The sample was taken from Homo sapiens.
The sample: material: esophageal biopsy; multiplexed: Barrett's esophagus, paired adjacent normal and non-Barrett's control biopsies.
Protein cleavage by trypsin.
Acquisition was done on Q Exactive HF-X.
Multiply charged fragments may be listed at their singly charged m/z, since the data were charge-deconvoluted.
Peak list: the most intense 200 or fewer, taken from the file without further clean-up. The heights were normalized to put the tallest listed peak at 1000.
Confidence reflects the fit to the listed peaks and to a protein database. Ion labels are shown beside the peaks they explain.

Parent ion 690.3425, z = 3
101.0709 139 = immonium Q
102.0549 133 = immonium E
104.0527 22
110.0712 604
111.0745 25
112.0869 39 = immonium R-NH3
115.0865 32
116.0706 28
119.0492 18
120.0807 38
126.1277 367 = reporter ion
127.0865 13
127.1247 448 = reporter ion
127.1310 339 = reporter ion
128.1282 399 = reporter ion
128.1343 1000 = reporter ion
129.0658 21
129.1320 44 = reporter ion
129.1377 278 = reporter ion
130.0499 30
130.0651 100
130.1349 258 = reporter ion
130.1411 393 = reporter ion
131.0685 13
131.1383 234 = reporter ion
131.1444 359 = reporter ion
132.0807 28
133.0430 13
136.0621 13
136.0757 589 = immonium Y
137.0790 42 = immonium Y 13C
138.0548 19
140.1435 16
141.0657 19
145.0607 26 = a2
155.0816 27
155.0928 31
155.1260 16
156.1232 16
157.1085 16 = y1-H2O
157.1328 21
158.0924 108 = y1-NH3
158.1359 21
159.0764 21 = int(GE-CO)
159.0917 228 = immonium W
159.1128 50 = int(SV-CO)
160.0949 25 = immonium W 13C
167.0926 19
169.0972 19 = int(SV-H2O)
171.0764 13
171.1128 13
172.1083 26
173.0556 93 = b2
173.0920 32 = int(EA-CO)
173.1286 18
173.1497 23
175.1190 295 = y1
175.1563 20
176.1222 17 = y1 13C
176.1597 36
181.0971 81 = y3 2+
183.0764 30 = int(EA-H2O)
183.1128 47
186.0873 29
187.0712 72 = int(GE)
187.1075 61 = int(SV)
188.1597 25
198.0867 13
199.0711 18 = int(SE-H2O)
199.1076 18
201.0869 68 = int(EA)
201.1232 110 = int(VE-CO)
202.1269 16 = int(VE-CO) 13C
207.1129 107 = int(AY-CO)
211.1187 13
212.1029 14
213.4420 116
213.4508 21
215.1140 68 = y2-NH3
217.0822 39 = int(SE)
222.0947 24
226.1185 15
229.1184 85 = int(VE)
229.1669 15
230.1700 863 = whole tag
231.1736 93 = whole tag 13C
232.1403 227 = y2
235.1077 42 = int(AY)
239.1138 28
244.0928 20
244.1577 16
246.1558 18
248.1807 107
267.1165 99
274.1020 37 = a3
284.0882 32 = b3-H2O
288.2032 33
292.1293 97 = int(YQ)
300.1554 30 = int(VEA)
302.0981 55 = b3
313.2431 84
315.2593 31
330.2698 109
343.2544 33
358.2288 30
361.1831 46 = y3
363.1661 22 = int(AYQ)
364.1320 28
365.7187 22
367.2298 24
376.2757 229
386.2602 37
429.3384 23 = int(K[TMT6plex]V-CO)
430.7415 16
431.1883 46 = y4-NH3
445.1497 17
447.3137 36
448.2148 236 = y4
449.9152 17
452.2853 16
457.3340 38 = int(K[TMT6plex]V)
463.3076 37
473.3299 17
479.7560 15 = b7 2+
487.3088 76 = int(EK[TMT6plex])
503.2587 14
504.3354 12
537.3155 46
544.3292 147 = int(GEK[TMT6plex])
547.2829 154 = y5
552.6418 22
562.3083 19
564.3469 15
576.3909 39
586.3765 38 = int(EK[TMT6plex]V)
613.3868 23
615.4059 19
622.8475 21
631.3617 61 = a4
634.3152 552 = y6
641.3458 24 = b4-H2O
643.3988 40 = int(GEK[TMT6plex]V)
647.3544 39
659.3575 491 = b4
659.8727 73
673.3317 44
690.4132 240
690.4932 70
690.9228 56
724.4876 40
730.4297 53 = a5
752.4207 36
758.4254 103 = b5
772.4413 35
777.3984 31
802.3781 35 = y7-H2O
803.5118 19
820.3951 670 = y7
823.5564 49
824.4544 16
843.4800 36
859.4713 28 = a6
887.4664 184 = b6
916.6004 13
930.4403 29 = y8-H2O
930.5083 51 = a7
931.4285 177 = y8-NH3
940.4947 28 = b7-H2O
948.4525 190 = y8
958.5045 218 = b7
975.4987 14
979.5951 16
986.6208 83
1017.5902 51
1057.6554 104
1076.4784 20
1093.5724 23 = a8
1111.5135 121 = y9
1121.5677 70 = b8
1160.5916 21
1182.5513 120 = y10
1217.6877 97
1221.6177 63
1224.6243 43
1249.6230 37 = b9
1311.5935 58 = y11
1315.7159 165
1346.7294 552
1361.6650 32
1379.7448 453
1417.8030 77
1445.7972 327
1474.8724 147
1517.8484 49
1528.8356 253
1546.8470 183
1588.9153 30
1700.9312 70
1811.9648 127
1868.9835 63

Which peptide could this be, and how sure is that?
DGEK[TMT6plex]VEAYQWSVSEGR
Chance of being right: 0.99

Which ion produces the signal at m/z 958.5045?
The peak at m/z 958.5045 is the ion b7, which here means the first 7 residues (DGEKVEA), charge 1+.

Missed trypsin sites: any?
Total missed: 1 (after K4).